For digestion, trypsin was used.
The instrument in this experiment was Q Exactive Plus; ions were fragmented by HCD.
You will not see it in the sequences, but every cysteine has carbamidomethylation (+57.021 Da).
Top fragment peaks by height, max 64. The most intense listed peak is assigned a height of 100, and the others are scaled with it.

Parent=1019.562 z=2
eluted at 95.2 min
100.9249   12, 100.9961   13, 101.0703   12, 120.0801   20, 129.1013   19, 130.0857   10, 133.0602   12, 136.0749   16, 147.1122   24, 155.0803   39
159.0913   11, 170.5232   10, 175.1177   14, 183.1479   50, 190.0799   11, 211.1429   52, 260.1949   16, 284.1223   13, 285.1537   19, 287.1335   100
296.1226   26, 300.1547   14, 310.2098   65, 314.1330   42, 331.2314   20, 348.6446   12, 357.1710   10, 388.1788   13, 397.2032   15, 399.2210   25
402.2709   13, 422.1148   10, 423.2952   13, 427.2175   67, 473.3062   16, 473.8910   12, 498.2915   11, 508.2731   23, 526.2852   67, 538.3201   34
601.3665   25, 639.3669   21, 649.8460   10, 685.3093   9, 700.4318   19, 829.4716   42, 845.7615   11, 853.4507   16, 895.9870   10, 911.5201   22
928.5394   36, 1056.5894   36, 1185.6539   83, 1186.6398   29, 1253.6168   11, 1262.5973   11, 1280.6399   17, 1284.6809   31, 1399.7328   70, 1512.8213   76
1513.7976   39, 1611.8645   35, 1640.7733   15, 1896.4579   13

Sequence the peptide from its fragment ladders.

Precursor record: m/z 1019.562 | charge 2+ | neutral mass 2037.109 Da.

The y-ion series, read from the C-terminus, with a start of 19.018 (water plus a proton):
y1 147.1122: +128.0944 = K
y2 260.1949: +113.0827 = L/I
y3 331.2314: +71.0365 = A
y4 402.2709: +71.0395 = A
y5 473.3062: +71.0353 = A
y6 601.3665: +128.0603 = Q
y7 700.4318: +99.0653 = V
y8 829.4716: +129.0398 = E
y9 928.5394: +99.0678 = V
y10 1056.5894: +128.0500 = Q
y(n) 1399.7328: +343.1434 = an unassigned stretch
y(n) 1512.8213: +113.0885 = L/I
Last y ion to whole peptide (MH+): 525.30 = an unassigned stretch

The b ladder begins at 1.007 (a proton) and is read from the N-terminus:
b(n) 314.1330: +313.1257 = an unassigned stretch
b(n) 427.2175: +113.0845 = L/I
b(n) 526.2852: +99.0677 = V
b(n) 639.3669: +113.0817 = L/I
b(n) 853.4507: +214.0838 = a gap (could be D + V, in either order)

b 853.4507 plus y 1056.5894 differs from the neutral mass plus two protons by 129.08 = E

That gives [313.1257 Da]LVL[214.0838 Da]EQVEVQAAALK; these steps do not settle the rest. L is written for L/I.

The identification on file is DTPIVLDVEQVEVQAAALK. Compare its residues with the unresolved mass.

DTP accounts for the 313.1257 gap (calc. 313.127).
DV accounts for the 214.0838 gap (calc. 214.095).
Calculated mass 2037.099 Da; observed 2037.109 Da.

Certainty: 0.99
Assignments:
  101.07 imm Q
  129.10 y1-H2O
  130.09 y1-NH3
  147.11 y1
  183.15 int(PI-CO)
  211.14 int(PI)
  260.19 y2
  296.12 b3-H2O
  310.21 int(PIV)
  314.13 b3
  331.23 y3
  399.22 a4
  402.27 y4
  423.30 int(PIVL)
  427.22 b4
  473.31 y5
  498.29 a5
  508.27 b5-H2O
  526.29 b5
  538.32 int(PIVLD)
  601.37 y6
  639.37 b6
  700.43 y7
  829.47 y8
  853.45 b8
  911.52 y17++
  928.54 y9
  1056.59 y10
  1185.65 y11
  1399.73 y13
  1512.82 y14
  1611.86 y15